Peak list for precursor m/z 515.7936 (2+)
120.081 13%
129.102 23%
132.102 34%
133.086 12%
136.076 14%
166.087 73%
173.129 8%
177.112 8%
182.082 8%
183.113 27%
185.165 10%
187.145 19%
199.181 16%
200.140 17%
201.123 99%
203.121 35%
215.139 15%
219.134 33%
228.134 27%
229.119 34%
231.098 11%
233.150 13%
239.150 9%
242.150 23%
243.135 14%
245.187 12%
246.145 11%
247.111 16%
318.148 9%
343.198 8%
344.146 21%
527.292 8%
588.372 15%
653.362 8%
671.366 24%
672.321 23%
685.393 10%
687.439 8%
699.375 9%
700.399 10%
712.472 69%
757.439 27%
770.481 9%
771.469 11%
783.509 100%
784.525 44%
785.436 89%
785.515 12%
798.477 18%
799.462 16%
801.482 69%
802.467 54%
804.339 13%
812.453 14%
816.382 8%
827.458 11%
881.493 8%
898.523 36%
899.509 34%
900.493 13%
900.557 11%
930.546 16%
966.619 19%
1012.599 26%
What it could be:
1) DLDVKQISL | 99%
Modified residues: none
Monoisotopic mass: 1029.5706 Da
Bonds covered: 6 of 8
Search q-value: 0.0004
Order not fixed by the main ion series: D1-L2, K5-Q6
Labelled peaks: 132.10 = y1, 201.12 = a2, 219.13 = y2, 229.12 = b2, 343.20 = int. DVK, 344.15 = b3, 588.37 = y5, 687.44 = y6, 699.38 = b6, 785.44 = y7-NH3, 802.47 = y7, 812.45 = b7, 898.52 = y8-NH3

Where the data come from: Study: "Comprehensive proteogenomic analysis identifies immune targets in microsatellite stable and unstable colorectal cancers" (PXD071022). organism=Homo sapiens. Experimental condition: material: primary tumor tissue (colon); clinical group: colorectal signet ring cell carcinoma; extract: HLA class I peptides (W6/32 immunoprecipitation). No protease digestion was performed before the peptides were measured. MS instrument: Orbitrap Ascend.